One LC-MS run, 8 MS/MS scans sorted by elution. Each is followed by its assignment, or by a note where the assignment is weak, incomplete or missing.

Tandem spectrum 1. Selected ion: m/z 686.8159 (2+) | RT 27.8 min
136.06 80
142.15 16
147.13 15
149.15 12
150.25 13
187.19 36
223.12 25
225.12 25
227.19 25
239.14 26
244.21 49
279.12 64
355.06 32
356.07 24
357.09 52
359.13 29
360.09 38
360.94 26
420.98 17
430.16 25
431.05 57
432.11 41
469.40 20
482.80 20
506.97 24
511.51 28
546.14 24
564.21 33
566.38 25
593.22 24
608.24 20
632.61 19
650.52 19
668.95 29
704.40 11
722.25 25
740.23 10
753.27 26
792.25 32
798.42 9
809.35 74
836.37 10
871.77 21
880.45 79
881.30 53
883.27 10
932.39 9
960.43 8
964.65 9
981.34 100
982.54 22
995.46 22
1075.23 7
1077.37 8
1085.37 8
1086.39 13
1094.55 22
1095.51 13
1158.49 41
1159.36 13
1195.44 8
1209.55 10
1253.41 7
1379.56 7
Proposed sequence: YDITASNSN[Deamidated]GTTK (prob. 0.85)
Monoisotopic mass: 1371.6154 Da
Order not shown by the fragments: S8-T12
Annotation: 147.13: y1; 608.24: y6; 722.25: y7; 809.35: y8; 880.45: y9; 981.34: y10; 1094.55: y11; 1209.55: y12; 279.12: b2; 564.21: b5; 704.40: y7-H2O; 1077.37: y11-NH3; 881.30: y9 isotope; 1095.51: y11 isotope

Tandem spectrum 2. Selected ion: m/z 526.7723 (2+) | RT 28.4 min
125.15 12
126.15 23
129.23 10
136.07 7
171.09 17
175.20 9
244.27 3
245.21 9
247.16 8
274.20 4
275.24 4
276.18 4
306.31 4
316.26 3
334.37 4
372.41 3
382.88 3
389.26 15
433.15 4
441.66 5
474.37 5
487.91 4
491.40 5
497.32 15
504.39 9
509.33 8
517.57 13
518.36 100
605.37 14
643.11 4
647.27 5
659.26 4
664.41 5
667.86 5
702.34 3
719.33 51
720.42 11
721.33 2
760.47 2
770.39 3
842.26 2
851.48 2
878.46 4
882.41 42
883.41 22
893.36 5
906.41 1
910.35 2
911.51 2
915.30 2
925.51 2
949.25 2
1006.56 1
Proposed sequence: [Acetyl]-KYNTDLTR (prob. 0.90)
Monoisotopic mass: 1051.5298 Da
Order not shown by the fragments: L6-T7
Annotation: 175.20: y1; 389.26: y3; 504.39: y4; 605.37: y5; 719.33: y6; 882.41: y7; 171.09: b1; 334.37: b2; 664.41: b5; 878.46: b7; 702.34: y6-NH3; 316.26: b2-H2O; 647.27: b5-NH3; 760.47: b6-NH3; 306.31: a2; 517.57: p-H2O++; 136.07: imm. Y; 720.42: y6 isotope; 883.41: y7 isotope

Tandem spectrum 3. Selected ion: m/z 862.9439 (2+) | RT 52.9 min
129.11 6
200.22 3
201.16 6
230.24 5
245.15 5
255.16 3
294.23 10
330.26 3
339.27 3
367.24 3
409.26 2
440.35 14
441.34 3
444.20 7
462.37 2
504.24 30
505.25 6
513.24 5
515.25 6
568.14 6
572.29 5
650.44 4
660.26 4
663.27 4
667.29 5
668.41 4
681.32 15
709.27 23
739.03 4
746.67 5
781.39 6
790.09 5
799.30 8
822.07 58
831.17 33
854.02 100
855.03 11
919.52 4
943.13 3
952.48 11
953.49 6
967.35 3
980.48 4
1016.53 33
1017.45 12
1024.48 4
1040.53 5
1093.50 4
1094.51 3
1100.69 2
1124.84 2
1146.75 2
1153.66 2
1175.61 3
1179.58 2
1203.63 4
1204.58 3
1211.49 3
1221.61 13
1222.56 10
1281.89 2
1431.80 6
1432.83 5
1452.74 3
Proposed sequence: [Acetyl]-VMGNAGHPSSLKPIM[Oxidation]K (prob. 0.85)
Monoisotopic mass: 1723.8749 Da
Order not shown by the fragments: V1-M2, P13-I14, M15-K16
Annotation: 294.23: y2; 504.24: y4; 919.52: y8; 1016.53: y9; 1153.66: y10; 1452.74: y14; 330.26: b3; 444.20: b4; 515.25: b5; 572.29: b6; 709.27: b7; 980.48: b10; 1093.50: b11; 1221.61: b12; 1431.80: b14; 129.11: y1-H2O; 255.16: b2-H2O; 1203.63: b12-H2O; 245.15: a2; 681.32: a7; 952.48: a10; 854.02: p-H2O++; 505.25: y4 isotope; 1017.45: y9 isotope; 1094.51: b11 isotope; 1222.56: b12 isotope; 1432.83: b14 isotope

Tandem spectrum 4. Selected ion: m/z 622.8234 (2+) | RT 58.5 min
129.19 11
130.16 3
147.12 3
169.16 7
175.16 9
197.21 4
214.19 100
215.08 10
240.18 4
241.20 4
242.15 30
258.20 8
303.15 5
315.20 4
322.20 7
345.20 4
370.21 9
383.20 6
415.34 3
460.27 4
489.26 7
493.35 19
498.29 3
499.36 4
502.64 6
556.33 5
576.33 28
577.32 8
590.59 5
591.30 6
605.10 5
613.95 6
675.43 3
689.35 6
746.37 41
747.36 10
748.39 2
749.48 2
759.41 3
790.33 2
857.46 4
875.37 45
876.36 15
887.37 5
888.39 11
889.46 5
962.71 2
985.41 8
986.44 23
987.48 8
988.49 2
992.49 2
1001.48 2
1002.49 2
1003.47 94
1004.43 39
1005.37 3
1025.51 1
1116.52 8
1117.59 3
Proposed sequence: [Carbamidomethyl]-ALQEGISWQR (prob. 0.85)
Monoisotopic mass: 1243.6309 Da
Order not shown by the fragments: none
Annotation: 175.16: y1; 303.15: y2; 489.26: y3; 576.33: y4; 689.35: y5; 345.20: y5++; 746.37: y6; 875.37: y7; 1003.47: y8; 1116.52: y9; 129.19: b1; 242.15: b2; 370.21: b3; 499.36: b4; 556.33: b5; 857.46: y7-H2O; 985.41: y8-H2O; 986.44: y8-NH3; 493.35: y8-H2O++; 214.19: a2; 613.95: p-H2O++; 577.32: y4 isotope; 747.36: y6 isotope; 876.36: y7 isotope; 987.48: y8-NH3 isotope; 1004.43: y8 isotope; 1117.59: y9 isotope

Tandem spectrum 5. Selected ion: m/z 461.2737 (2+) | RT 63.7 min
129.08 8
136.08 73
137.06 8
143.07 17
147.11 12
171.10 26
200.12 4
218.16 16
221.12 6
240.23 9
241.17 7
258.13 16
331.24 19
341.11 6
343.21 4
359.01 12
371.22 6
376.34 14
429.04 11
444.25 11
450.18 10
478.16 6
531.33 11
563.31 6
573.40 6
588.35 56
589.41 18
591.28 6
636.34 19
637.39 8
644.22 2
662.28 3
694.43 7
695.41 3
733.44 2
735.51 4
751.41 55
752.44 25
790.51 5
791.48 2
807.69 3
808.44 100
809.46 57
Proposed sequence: LGYGSLIAK (prob. 0.99)
Monoisotopic mass: 920.5331 Da
Order not shown by the fragments: none
Annotation: 147.11: y1; 218.16: y2; 331.24: y3; 444.25: y4; 531.33: y5; 588.35: y6; 751.41: y7; 376.34: y7++; 808.44: y8; 171.10: b2; 478.16: b5; 591.28: b6; 129.08: y1-H2O; 200.12: y2-H2O; 733.44: y7-H2O; 790.51: y8-H2O; 573.40: b6-H2O; 143.07: a2; 450.18: a5; 563.31: a6; 136.08: imm. Y; 589.41: y6 isotope; 752.44: y7 isotope; 809.46: y8 isotope

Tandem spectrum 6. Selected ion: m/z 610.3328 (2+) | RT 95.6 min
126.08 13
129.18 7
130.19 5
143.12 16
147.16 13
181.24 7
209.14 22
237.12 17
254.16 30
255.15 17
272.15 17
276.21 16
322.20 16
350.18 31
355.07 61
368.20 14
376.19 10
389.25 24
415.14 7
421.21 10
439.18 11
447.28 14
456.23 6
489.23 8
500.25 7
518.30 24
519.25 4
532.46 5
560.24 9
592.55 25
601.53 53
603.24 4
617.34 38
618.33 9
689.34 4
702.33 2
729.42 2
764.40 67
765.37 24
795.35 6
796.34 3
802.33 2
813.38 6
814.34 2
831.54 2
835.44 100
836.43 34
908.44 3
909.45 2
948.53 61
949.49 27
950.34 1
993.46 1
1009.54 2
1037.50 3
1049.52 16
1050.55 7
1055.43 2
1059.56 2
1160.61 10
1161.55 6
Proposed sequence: [Acetyl]-QTLAFVEIEK (prob. 0.75)
Annotation: 147.16: y1; 276.21: y2; 389.25: y3; 518.30: y4; 617.34: y5; 764.40: y6; 835.44: y7; 948.53: y8; 1049.52: y9; 272.15: b2; 456.23: b4; 603.24: b5; 702.33: b6; 831.54: b7; 129.18: y1-H2O; 500.25: y4-H2O; 254.16: b2-H2O; 368.20: b3-NH3; 439.18: b4-NH3; 813.38: b7-H2O; 143.12: a1; 601.53: p-H2O++; 519.25: y4 isotope; 618.33: y5 isotope; 765.37: y6 isotope; 836.43: y7 isotope; 949.49: y8 isotope; 1050.55: y9 isotope

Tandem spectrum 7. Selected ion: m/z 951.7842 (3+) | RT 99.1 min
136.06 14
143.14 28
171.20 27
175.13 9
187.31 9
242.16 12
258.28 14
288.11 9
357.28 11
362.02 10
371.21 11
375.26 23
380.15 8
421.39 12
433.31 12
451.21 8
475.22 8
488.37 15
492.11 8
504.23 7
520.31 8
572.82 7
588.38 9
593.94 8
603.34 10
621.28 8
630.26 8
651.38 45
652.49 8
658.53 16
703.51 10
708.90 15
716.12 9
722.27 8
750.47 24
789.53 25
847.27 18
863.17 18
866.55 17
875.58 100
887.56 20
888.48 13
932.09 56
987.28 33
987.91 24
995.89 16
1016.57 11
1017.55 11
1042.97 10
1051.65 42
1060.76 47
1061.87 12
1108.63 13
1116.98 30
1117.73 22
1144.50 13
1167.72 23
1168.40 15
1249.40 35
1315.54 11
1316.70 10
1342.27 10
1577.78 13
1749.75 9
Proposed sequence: AVADYTLEQIGDC[Carbamidomethyl]TGN[Deamidated]QEHVYLSLR (prob. 0.95)
Monoisotopic mass: 2852.3287 Da
Order not shown by the fragments: A1-V2, C13-T14, G15-N16
Annotation: 175.13: y1; 288.11: y2; 375.26: y3; 488.37: y4; 651.38: y5; 750.47: y6; 887.56: y7; 1016.57: y8; 572.82: y9++; 1316.70: y11; 1577.78: y13; 789.53: y13++; 847.27: y14++; 1749.75: y15; 875.58: y15++; 932.09: y16++; 995.89: y17++; 1060.76: y18++; 1116.98: y19++; 1167.72: y20++; 1249.40: y21++; 1342.27: y23++; 171.20: b2; 242.16: b3; 520.31: b5; 621.28: b6; 866.55: y15-H2O++; 1051.65: y18-H2O++; 603.34: b6-H2O; 143.14: a2; 357.28: b4 or y3-H2O; 1144.50: y9 or b11-NH3; 136.06: imm. Y; 652.49: y5 isotope; 888.48: y7 isotope

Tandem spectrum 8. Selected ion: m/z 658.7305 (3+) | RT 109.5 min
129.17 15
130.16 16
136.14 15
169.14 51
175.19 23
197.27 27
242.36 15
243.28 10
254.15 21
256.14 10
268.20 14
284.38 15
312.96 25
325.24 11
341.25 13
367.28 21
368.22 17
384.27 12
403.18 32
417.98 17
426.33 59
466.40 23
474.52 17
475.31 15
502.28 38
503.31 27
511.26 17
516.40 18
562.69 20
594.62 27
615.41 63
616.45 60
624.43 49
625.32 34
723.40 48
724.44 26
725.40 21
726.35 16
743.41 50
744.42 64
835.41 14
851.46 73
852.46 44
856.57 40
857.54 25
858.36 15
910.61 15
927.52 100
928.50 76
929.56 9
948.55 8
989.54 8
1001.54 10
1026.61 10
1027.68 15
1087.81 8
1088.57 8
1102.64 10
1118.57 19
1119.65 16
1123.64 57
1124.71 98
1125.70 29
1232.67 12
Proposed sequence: KEPK[Formyl]LVQPVALQLVLDR (prob. 0.70) / K[Formyl]EPKLVQPVALQLVLDR (prob. 0.20)
The fragments leave the site open.
Annotation, taking the likeliest candidate: 175.19: y1; 403.18: y3; 502.28: y4; 615.41: y5; 743.41: y6; 856.57: y7; 927.52: y8; 1026.61: y9; 1123.64: y10; 511.26: b4; 256.14: b4++; 624.43: b5; 723.40: b6; 851.46: b7; 426.33: b7++; 948.55: b8; 1118.57: b10; 562.69: y10++ or b15+++; 724.44: b6 isotope; 852.46: b7 isotope; 857.54: y7 isotope; 928.50: y8 isotope; 1119.65: b10 isotope

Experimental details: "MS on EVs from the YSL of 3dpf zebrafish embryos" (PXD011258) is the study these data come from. Organism(s): Danio rerio. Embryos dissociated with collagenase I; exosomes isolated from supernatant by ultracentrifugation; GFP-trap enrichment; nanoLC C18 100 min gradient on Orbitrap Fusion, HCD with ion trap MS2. Experimental condition: material: extracellular vesicles. Digestion enzyme: trypsin. Spectra were acquired by HCD fragmentation; the instrument was LTQ Orbitrap. The fragment scans are low resolution (about ±0.5 m/z).